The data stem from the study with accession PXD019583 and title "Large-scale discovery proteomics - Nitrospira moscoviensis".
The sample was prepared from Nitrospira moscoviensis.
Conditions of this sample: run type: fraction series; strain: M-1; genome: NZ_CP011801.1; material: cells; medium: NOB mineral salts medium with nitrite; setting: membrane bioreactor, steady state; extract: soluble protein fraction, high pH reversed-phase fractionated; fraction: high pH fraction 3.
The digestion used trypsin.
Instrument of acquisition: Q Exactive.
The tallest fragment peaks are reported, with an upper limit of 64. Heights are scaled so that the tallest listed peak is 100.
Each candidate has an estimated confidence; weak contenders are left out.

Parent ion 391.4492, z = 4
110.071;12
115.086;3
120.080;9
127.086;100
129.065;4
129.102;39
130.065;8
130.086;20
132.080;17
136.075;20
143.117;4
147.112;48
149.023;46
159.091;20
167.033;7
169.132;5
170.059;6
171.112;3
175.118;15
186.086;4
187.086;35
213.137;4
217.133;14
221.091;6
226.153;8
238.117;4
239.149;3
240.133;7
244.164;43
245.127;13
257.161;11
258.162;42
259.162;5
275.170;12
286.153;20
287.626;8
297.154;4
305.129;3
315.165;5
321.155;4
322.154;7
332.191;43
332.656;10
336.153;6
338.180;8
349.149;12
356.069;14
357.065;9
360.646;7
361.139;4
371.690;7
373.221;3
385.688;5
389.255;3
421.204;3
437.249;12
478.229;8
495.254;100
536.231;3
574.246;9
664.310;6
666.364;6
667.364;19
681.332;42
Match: HNHGQPVAEGVVYR
Confidence in the match: strong, 90%
Competing matches: nothing close
Mods: none
Error: -4.6 ppm
Intensity explained: 10%
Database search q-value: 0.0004
From protein: Uncharacterized protein (NITMOv2_3243, A0A0K2GFA2)
Position in protein: 260-273
Observed mass: 1561.768 Da
Labelled peaks:
136.075  Y immonium
175.118  y1
110.071  H immonium
437.249  y3
574.246  b5
338.180  y2
287.626  b5 2+
336.153  b6 2+
385.688  b7 2+
321.155  y2-NH3
421.204  b8 2+